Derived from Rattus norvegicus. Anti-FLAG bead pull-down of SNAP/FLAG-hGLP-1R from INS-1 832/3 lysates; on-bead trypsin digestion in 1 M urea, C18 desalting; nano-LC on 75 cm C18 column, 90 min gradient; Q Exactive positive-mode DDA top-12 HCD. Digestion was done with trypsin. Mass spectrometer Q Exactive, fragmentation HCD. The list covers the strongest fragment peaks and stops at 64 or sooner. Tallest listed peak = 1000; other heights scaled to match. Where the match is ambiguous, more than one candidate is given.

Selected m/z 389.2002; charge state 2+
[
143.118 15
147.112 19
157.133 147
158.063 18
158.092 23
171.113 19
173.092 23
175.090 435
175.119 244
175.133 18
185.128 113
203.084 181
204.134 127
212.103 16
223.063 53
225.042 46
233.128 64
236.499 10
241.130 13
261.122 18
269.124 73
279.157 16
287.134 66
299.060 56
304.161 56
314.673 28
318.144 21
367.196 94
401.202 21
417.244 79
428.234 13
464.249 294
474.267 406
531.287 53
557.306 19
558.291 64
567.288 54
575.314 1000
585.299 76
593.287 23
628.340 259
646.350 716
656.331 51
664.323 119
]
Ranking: {"MATGLER": "almost certain"}
Mods: none
Precursor mass error: +1.0 ppm
Intensity explained: 70%
Bond coverage: 6 of 6
Precursor neutral mass: 776.386 Da
Residues whose order the peaks leave open: none
Peak assignments: GL-CO internal 143.118, y1-NH3 158.092, GL internal 171.113, AT internal 173.092, a2 175.090, y1 175.119, b2 203.084, y5-H2O++ 279.157, y2-NH3 287.134, y2 304.161, y6-H2O++ 314.673, TGLE internal 401.202, y3 417.244, y4 474.267, y5-H2O 557.306, y5-NH3 558.291, y5 575.314, y6-H2O 628.340, y6 646.350